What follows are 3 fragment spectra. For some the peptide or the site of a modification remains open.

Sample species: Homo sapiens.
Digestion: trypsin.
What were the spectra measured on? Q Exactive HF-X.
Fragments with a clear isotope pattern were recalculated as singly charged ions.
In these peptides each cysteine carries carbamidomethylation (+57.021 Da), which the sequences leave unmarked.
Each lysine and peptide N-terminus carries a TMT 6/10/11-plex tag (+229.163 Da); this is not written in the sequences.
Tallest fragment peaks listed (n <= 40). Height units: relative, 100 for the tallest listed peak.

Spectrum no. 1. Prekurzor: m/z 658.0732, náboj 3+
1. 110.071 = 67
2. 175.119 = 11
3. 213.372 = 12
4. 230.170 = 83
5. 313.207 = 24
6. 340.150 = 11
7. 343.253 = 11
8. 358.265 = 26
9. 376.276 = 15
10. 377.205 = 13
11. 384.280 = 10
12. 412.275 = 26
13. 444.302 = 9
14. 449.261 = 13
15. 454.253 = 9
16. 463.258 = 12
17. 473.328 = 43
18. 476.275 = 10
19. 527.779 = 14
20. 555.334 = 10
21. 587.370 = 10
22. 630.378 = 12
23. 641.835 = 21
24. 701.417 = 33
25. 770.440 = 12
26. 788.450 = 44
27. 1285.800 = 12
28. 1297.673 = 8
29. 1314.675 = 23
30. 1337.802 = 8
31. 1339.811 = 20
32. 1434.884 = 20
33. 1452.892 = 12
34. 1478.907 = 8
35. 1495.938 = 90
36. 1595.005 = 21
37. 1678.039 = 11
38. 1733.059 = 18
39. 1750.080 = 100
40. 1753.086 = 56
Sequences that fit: {"M[Oxidation]VPLLNKNNPK at M+1": "firm, 99%"}
Theoretical neutral mass: 1970.1955 Da
Explained intensity: 42%
Organism: Homo sapiens
What each peak is:
230.170: cleaved tag
358.265: y1-H2O
376.276: y1
377.205: b1
412.275: b2-CH4SO
473.328: y2
476.275: b2
587.370: y3
701.417: y4
1285.800: y7
1434.884: b9-CH4SO
1478.907: y9-NH3
1495.938: y9
1595.005: y10

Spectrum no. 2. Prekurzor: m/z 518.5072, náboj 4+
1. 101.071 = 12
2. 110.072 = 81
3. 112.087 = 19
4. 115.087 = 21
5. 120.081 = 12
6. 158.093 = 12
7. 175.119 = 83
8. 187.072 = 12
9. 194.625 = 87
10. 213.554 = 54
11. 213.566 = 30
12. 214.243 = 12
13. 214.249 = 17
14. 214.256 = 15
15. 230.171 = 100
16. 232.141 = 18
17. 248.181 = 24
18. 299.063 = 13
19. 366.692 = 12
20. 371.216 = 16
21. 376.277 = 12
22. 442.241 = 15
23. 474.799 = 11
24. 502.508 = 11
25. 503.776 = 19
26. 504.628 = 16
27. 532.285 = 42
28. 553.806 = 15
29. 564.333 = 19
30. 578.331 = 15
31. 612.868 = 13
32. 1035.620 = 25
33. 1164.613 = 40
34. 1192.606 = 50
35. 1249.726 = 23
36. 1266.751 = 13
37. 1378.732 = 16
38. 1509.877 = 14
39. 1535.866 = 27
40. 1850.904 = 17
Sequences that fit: {"DSCGKGEM[Oxidation]ATGN[Deamidated]GRR": "speculative, 35%"}
What each peak is:
112.087: Imm-R-NH3
158.093: y1-NH3
175.119: y1
194.625: y3(2+)
230.171: cleaved tag
366.692: y7(2+)
371.216: y3-NH3
502.508: precursor-CH4SO(4+)
503.776: b5(2+)
532.285: b6(2+)
1164.613: a7
1192.606: b7

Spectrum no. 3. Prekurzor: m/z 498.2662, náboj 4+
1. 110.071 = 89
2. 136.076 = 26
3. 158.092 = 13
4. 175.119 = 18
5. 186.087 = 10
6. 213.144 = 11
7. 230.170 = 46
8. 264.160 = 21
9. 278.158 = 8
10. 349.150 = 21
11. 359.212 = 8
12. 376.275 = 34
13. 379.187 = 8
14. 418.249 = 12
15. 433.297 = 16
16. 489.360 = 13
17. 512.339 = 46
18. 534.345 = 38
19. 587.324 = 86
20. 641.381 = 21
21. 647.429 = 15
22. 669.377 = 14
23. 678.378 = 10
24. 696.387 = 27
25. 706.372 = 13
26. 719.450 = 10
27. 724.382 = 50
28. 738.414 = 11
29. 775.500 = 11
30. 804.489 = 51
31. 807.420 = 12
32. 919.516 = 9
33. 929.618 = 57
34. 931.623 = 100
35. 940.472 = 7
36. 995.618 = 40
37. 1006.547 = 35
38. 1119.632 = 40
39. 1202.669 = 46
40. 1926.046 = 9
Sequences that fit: {"ELN[Deamidated]HM[Oxidation]LSDTGNRK": "firm, 98%"}
Theoretical neutral mass: 1989.0355 Da
Mass error: +0.1 ppm
Explained intensity: 49%
Organism: Homo sapiens
What each peak is:
110.071: Imm-H
230.170: cleaved tag
359.212: b1
376.275: y1
587.324: b3
696.387: a4
706.372: b4-H2O
724.382: b4
804.489: y5
807.420: y12-H2O(2+)
919.516: y6
1006.547: y7
1119.632: y8
1202.669: y9-CH4SO